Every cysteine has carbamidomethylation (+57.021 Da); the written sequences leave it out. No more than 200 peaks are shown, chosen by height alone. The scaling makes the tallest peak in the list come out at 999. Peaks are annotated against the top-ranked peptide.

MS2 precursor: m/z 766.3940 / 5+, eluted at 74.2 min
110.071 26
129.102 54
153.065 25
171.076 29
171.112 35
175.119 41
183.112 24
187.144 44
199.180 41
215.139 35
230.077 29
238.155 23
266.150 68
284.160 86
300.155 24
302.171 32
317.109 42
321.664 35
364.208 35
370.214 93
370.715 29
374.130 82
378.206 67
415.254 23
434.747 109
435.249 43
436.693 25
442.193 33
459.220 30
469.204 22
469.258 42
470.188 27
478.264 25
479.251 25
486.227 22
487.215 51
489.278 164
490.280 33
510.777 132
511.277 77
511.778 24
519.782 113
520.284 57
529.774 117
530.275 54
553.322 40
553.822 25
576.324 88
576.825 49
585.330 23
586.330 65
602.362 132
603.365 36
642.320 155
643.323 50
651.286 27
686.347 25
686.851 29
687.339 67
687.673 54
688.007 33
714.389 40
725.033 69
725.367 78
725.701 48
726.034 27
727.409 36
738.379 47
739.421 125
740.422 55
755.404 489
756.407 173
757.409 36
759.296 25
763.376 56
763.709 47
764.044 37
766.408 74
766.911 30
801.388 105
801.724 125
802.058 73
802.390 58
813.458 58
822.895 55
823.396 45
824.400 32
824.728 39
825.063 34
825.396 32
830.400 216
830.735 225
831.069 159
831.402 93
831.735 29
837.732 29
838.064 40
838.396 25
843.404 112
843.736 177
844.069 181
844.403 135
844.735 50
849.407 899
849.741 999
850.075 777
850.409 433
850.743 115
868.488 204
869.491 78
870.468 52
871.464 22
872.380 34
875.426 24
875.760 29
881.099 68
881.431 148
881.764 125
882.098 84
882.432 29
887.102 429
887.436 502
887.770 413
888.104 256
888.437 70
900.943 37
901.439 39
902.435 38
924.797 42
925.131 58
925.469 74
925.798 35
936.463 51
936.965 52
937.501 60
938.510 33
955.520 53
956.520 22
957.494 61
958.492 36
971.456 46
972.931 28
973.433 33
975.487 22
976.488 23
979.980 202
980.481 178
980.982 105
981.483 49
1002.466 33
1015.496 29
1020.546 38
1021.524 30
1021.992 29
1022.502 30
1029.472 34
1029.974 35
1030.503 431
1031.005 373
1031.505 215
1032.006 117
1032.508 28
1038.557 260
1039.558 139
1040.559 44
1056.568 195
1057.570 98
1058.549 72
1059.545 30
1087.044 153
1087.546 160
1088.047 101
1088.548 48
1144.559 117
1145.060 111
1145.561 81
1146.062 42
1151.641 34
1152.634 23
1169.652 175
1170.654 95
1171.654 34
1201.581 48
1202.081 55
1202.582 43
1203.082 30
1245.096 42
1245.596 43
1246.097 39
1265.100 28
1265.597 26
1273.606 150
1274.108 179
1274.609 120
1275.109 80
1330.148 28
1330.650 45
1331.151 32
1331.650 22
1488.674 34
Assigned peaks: 175.119 [y1 +R], 489.278 [y4 +SQV], 602.362 [y5 +I], 739.421 [y6 +H], 370.214 [y6++], 870.468 [y7 +M], 957.494 [y8 +S], 479.251 [y8++], 1058.549 [y9 +T], 529.774 [y9++], 822.895 [y14++], 900.943 [y15++ +R], 936.463 [y16++ +A], 979.980 [y17++ +S], 1030.503 [y18++ +T], 687.339 [y18+++], 1087.044 [y19++ +L], 725.033 [y19+++], 1144.559 [y20++ +D], 763.376 [y20+++], 1201.581 [y21++ +N], 801.388 [y21+++], 1245.096 [y22++ +S], 830.400 [y22+++], 1273.606 [y23++ +G], 849.407 [y23+++], 1330.148 [y24++ +L], 887.102 [y24+++], 924.797 [y25+++ +L], 642.320 [b6], 321.664 [b6++], 755.404 [b7 +I], 378.206 [b7++], 868.488 [b8 +I], 434.747 [b8++], 955.520 [b9 +S], 478.264 [b9++], 1056.568 [b10 +T], 1169.652 [b11 +L], 585.330 [b11++], 1021.992 [y18-NH3++], 1265.100 [y23-NH3++], 738.379 [b7-NH3], 937.501 [b9-H2O], 469.258 [b9-H2O++], 1038.557 [b10-H2O], 519.782 [b10-H2O++], 1151.641 [b11-H2O], 576.324 [b11-H2O++], 727.409 [a7], 171.112 [internal-GI], 187.144 [internal-TL-CO], 215.139 [internal-TL], 230.077 [internal-ND], 284.160 [internal-IST-H2O], 302.171 [internal-IST], 317.109 [internal-SND], 374.130 [internal-GSND], 415.254 [internal-IIST], 110.071 [immonium H], 370.715 [y6++ isotope], 435.249 [b8++ isotope], 490.280 [y4 isotope], 520.284 [b10-H2O++ isotope], 530.275 [y9++ isotope], 576.825 [b11-H2O++ isotope], 603.365 [y5 isotope], 643.323 [b6 isotope], 687.673 [y18+++ isotope], 688.007 [y18+++ 2nd isotope], 725.367 [y19+++ isotope], 725.701 [y19+++ 2nd isotope], 726.034 [y19+++ 3rd isotope], 740.422 [y6 isotope], 756.407 [b7 isotope], 757.409 [b7 2nd isotope], 763.709 [y20+++ isotope], 764.044 [y20+++ 2nd isotope], 801.724 [y21+++ isotope], 802.058 [y21+++ 2nd isotope], 802.390 [y21+++ 3rd isotope], 823.396 [y14++ isotope], 830.735 [y22+++ isotope], 831.069 [y22+++ 2nd isotope], 831.402 [y22+++ 3rd isotope], 849.741 [y23+++ isotope], 850.075 [y23+++ 2nd isotope], 850.409 [y23+++ 3rd isotope], 869.491 [b8 isotope], 871.464 [y7 isotope], 887.436 [y24+++ isotope], 887.770 [y24+++ 2nd isotope], 888.104 [y24+++ 3rd isotope], 901.439 [y15++ isotope], 925.131 [y25+++ isotope], 925.469 [y25+++ 2nd isotope], 925.798 [y25+++ 3rd isotope], 936.965 [y16++ isotope], 938.510 [b9-H2O isotope], 956.520 [b9 isotope], 958.492 [y8 isotope], 980.481 [y17++ isotope], 980.982 [y17++ 2nd isotope], 981.483 [y17++ 3rd isotope], 1022.502 [y18-NH3++ isotope], 1031.005 [y18++ isotope], 1031.505 [y18++ 2nd isotope], 1032.006 [y18++ 3rd isotope], 1039.558 [b10-H2O isotope], 1040.559 [b10-H2O 2nd isotope], 1057.570 [b10 isotope], 1059.545 [y9 isotope], 1087.546 [y19++ isotope], 1088.047 [y19++ 2nd isotope], 1088.548 [y19++ 3rd isotope], 1145.060 [y20++ isotope], 1145.561 [y20++ 2nd isotope], 1146.062 [y20++ 3rd isotope], 1170.654 [b11 isotope], 1171.654 [b11 2nd isotope], 1202.081 [y21++ isotope], 1202.582 [y21++ 2nd isotope], 1203.082 [y21++ 3rd isotope], 1245.596 [y22++ isotope], 1246.097 [y22++ 2nd isotope], 1265.597 [y23-NH3++ isotope], 1274.108 [y23++ isotope], 1274.609 [y23++ 2nd isotope], 1275.109 [y23++ 3rd isotope], 1330.650 [y24++ isotope], 1331.151 [y24++ 2nd isotope], 1331.650 [y24++ 3rd isotope]
Best candidate: KVDQNGIISTLLGSNDLTSARPLTCDTSMHISQVR (confidence 99%)
Theoretical neutral mass: 3826.9306 Da | Matched intensity: 82% | Cleavages seen: 23 of 34 | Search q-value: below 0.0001 | Protein: Teneurin-3 (TENM3, Q9P273) | Taxon: Homo sapiens | Residues the ladder does not order: K1-G6, P22-D26, S32-V34

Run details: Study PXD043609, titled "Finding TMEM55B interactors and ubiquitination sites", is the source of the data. The origin of the sample is Homo sapiens. The sample: strain: U2OS; material: cells; genotype: overexpression of TMEM55B-GFP; extract: GFP immunoprecipitation, gel bands. Digested with trypsin. The instrument was Orbitrap Fusion Lumos, and the fragmentation method was HCD.